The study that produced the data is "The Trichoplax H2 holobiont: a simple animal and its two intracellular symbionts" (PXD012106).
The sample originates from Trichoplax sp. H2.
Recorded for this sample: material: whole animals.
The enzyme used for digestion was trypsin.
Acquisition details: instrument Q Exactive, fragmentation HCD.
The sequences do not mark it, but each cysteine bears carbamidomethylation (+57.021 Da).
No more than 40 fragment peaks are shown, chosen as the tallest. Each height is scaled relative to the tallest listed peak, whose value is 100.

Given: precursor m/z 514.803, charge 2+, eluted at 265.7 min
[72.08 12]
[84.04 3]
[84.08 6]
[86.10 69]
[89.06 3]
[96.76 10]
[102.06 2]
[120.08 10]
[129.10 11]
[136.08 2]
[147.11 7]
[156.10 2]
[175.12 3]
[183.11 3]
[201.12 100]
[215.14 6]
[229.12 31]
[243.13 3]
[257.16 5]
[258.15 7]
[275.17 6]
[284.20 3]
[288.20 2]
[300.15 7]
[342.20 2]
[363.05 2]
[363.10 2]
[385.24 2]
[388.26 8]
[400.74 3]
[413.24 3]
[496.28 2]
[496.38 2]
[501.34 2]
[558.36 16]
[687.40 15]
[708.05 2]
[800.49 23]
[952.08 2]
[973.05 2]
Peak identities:
| m/z | ion |
|---|---|
| 147.11 | y_1 +K |
| 275.17 | y_2 +Q |
| 388.26 | y_3 +L |
| 501.34 | y_4 +L |
| 558.36 | y_5 +G |
| 687.40 | y_6 +E |
| 800.49 | y_7 +L |
| 400.74 | y_7 2+ |
| 229.12 | b_2 +DI |
| 342.20 | b_3 +L |
| 129.10 | y_1-H2O |
| 257.16 | y_2-H2O |
| 258.15 | y_2-NH3 |
| 201.12 | a_2 |
| 215.14 | LE-CO internal |
| 243.13 | LE internal |
| 284.20 | GLL internal |
| 300.15 | LEG internal |
| 413.24 | ILEG internal |
| 84.04 | imm(E-H2O) |
| 84.08 | imm(K-NH3) |
| 86.10 | imm(L/I) |
| 102.06 | imm(E) |
Candidate sequences:
  DILEGLLQK, probability 99%
PTMs: none
Elemental formula: C46H81N11O15
Intensity explained: 85%
Bond coverage: 7 of 8
Precursor neutral mass: 1027.591 Da
Order taken from the database: D1-I2